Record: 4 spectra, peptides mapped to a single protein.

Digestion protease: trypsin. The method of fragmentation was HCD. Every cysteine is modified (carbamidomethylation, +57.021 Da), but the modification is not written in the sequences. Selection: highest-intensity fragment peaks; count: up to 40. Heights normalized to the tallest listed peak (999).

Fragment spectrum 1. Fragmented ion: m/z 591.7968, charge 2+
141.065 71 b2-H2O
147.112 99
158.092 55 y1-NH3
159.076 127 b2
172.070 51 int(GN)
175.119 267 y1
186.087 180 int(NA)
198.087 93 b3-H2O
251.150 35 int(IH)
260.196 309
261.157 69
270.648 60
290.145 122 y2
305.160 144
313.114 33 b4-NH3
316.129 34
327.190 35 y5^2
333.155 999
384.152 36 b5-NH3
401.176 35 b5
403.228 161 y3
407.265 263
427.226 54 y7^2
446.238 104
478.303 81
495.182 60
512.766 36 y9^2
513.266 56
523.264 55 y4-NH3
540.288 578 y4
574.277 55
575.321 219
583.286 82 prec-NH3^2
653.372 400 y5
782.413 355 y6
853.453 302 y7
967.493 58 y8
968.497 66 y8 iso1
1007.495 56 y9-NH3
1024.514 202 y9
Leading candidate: GTGNAEIHLDR
Assignment confidence: 99%

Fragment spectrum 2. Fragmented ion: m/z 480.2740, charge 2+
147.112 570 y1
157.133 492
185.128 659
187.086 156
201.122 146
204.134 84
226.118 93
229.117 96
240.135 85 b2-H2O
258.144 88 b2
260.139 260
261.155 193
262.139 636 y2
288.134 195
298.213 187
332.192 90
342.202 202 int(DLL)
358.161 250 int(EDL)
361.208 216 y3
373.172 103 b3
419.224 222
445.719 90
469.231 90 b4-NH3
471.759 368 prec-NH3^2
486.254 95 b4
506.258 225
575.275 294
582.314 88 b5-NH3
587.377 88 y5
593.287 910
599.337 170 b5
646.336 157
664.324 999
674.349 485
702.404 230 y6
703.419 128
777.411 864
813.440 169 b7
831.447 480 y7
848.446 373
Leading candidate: KEDLLVDK
Assignment confidence: 99%

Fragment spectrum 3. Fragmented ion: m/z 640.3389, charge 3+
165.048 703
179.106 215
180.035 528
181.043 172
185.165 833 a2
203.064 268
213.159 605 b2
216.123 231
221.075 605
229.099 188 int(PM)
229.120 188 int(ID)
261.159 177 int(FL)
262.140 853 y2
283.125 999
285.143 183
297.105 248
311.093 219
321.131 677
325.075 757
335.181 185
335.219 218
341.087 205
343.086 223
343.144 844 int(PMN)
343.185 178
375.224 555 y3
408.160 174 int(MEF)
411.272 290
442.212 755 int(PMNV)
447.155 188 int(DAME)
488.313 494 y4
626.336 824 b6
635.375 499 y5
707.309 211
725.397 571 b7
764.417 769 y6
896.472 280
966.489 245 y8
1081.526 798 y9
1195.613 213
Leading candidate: VLAPMNVIDAMEFLIDK
Assignment confidence: 99%

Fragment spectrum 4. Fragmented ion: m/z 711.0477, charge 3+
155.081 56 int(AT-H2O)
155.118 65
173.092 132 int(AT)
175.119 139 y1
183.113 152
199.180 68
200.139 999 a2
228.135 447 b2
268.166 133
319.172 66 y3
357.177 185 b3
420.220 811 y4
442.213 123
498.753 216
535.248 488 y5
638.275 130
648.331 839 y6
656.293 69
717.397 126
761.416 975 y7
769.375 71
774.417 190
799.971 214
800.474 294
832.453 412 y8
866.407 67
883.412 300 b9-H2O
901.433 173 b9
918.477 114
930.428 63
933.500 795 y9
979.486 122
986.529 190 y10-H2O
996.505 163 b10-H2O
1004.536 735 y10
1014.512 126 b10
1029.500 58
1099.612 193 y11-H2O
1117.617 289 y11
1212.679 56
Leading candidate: NIEEGGSLTIIATALIDTGSR
Assignment confidence: 99%

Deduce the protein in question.
Transcription termination factor Rho (rho, A0A1Z3NDS0, Bdellovibrio bacteriovorus).

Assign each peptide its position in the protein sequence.
NIEEGGSLTIIATALIDTGSR (450-470), GTGNAEIHLDR (481-491), KEDLLVDK (511-518), VLAPMNVIDAMEFLIDK (530-546).

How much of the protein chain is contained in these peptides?
57 out of 564 residues (10%).